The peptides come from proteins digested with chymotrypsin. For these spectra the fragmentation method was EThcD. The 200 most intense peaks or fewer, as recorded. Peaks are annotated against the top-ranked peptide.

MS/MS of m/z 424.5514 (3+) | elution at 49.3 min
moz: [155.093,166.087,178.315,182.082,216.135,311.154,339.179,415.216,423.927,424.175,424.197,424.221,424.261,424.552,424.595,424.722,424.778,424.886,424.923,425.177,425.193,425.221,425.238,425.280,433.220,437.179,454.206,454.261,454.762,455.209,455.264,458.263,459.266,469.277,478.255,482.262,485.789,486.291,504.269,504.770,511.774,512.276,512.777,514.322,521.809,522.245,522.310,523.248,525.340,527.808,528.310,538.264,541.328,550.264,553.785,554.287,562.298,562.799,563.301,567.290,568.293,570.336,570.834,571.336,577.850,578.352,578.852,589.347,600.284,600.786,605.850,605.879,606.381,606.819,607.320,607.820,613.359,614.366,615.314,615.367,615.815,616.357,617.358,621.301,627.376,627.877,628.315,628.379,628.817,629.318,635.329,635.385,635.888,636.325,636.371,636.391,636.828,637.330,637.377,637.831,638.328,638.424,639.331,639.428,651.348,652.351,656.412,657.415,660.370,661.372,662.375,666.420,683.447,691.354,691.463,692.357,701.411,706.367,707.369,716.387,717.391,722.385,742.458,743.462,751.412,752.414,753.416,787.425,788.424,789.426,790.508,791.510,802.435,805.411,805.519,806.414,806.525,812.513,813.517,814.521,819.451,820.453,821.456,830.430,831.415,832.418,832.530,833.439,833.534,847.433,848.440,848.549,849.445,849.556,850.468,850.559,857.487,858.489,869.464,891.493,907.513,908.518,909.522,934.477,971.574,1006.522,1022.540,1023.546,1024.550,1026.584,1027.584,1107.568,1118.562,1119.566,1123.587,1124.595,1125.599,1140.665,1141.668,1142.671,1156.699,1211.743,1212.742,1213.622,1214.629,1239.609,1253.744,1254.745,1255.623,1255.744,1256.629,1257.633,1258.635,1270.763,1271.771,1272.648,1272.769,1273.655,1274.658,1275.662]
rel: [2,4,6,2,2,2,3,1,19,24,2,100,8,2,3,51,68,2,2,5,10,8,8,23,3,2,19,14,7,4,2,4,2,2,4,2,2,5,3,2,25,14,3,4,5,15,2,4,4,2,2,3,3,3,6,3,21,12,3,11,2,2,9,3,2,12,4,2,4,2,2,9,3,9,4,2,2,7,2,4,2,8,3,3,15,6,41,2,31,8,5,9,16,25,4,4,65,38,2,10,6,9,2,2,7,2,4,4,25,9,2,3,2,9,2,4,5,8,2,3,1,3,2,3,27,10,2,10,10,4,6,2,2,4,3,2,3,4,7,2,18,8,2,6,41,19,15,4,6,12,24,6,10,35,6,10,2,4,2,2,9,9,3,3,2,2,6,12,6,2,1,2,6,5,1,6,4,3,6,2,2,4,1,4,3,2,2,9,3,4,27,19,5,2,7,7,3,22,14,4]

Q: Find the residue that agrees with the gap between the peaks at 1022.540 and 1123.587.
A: The observed gap, 101.047, agrees with the residue mass of threonine (T), 101.048.

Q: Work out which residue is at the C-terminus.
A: Phenylalanine, written F.

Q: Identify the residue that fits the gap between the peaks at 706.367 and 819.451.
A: Observed difference: 113.084. Matching residue: leucine or isoleucine (L/I). Residue mass: 113.084.

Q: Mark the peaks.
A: y1 +F at 166.087 | y4 +RDT at 538.264 | y5 +I at 651.348 | y6 +A at 722.385 | z4 at 522.245 | z6 +AI at 706.367 | z7 +L at 819.451 | z8 +D at 934.477 | z10 +SP at 1118.562 | b4 at 437.179 | b5 +L at 550.264 | b6++ +A at 311.154 | b10++ at 553.785 | c1 +H at 155.093 | c3 +SP at 339.179 | c4 +D at 454.206 | c5 +L at 567.290 | c7 +AI at 751.412 | c8 +R at 907.513 | c8++ at 454.261 | c9 +D at 1022.540 | c9++ at 511.774 | c10 +T at 1123.587 | c10++ at 562.298 | z7+H at 820.453 | z10+H at 1119.566 | precursor+++ at 424.552 | precursor++ at 636.325 | c8++ iso1 at 454.762 | c4 iso1 at 455.209 | c8++ iso2 at 455.264 | c9++ iso1 at 512.276 | c9++ iso2 at 512.777 | z4 iso1 at 523.248 | b10++ iso1 at 554.287 | c10++ iso1 at 562.799 | c10++ iso2 at 563.301 | c5 iso1 at 568.293 | y5 iso1 at 652.351 | z6 iso1 at 707.369 | c7 iso1 at 752.414 | c7 iso2 at 753.416 | z7+H iso1 at 821.456 | c8 iso1 at 908.518 | c8 iso2 at 909.522

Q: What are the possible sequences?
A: HSPDLAIRDTF (confidence 99%)